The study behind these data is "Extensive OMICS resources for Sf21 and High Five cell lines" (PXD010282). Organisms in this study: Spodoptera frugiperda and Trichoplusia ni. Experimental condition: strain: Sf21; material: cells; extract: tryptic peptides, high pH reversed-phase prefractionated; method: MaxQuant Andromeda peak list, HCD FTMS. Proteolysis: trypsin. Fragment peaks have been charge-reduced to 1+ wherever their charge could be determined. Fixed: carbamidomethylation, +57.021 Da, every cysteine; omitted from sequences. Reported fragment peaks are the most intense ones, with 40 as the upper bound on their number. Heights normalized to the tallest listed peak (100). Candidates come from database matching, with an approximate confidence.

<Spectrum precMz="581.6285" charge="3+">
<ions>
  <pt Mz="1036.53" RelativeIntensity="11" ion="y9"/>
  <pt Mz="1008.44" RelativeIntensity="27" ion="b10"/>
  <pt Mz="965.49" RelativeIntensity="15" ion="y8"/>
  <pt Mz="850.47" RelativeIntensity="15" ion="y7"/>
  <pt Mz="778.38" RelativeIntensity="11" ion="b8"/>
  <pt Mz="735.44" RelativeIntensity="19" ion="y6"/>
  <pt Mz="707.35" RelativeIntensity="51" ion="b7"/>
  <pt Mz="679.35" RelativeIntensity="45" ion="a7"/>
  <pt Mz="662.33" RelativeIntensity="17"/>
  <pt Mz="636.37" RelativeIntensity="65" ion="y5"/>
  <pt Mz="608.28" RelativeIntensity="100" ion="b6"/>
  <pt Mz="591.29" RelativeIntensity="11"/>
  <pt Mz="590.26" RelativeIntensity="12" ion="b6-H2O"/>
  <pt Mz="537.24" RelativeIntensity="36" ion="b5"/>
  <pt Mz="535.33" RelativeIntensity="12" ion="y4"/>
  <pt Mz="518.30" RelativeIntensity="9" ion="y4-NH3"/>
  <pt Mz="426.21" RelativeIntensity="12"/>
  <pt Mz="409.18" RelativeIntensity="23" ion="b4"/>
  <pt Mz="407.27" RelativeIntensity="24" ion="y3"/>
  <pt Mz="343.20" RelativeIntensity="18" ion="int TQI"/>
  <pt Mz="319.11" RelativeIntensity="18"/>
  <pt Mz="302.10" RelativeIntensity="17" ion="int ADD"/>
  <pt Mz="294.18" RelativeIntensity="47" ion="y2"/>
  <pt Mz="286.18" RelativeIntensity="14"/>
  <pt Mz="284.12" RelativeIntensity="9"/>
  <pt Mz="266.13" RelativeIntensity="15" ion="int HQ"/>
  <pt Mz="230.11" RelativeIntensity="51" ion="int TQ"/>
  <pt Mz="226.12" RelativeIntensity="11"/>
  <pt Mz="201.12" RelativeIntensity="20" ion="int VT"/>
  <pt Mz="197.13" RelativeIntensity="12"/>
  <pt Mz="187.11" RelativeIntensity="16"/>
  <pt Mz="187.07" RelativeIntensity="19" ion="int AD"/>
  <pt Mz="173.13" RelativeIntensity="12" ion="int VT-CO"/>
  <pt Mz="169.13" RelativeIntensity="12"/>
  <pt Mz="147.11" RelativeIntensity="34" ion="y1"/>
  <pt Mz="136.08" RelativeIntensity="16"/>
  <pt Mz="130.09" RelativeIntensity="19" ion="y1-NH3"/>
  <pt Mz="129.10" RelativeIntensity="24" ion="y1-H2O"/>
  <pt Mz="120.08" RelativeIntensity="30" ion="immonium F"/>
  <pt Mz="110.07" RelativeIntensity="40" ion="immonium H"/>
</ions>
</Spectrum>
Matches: {"DGVHQAVADDVTQIFK": 0.99}
Molecular formula: C76H119N21O26
Bond coverage: 12 of 15
Stretches of unproven order: D1-H4